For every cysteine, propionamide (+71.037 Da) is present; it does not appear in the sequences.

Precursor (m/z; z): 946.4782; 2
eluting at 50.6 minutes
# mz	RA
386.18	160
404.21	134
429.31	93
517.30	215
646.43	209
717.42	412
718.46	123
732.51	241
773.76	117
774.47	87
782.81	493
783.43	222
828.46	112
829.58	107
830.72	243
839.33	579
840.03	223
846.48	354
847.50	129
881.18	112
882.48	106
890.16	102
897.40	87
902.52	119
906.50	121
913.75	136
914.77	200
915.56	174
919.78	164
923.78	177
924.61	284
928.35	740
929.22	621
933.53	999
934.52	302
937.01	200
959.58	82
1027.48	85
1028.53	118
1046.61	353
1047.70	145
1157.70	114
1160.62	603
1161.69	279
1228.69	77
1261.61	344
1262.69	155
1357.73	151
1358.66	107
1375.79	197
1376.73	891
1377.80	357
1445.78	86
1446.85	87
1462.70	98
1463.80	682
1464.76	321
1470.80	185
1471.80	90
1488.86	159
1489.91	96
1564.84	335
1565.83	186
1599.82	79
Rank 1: ITITSN(+0.98)TNLSEAEIEQK
Chance of being right: 75%
Lower-ranked matches: ITITSNTN(+0.98)LSEAEIEQK (prob. 20%)
Species: Clostridioides difficile | Precursor neutral mass: 1890.942 Da
Fragment annotation for the first candidate: 404.21 = y3 | 517.30 = y4 | 646.43 = y5 | 717.42 = y6 | 933.53 = y8 | 1046.61 = y9 | 1160.62 = y10 | 1261.61 = y11 | 1376.73 = y12 | 1463.80 = y13 | 1564.84 = y14 | 782.81 = y14 2+ | 839.33 = y15 2+ | 890.16 = y16 2+ | 429.31 = b4 | 959.58 = b9 | 1375.79 = b13 | 1488.86 = b14 | 386.18 = y3-H2O | 1445.78 = y13-H2O | 881.18 = y16-H2O 2+ | 1157.70 = b11-H2O | 1228.69 = b12-H2O | 1357.73 = b13-H2O | 1470.80 = b14-H2O | 1599.82 = b15-H2O | 732.51 = b7 or y13 2+ | 828.46 = b8-H2O or y7-H2O | 846.48 = y7 or b8 | 1028.53 = b10-H2O or y9-H2O | 718.46 = y6 iso1 | 934.52 = y8 iso1 | 1047.70 = y9 iso1 | 1161.69 = y10 iso1 | 1262.69 = y11 iso1 | 1377.80 = y12 iso1 | 1464.76 = y13 iso1 | 1489.91 = b14 iso1 | 1565.83 = y14 iso1

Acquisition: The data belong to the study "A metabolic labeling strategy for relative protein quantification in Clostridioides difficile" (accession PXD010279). The sample was obtained from Clostridioides difficile 630. Recorded for this sample: strain: 630Δerm; material: cells; extract: cytosolic protein fraction; medium: brain heart infusion (BHI) complex medium; time: late exponential phase; internal standard: 15N-labelled cells grown on 15N-CDCM. The proteins were cleaved with trypsin. The measurements used LTQ Orbitrap Velos as the mass spectrometer and CID for fragmentation. Fragments were measured at unit resolution, so match them within 0.5 m/z.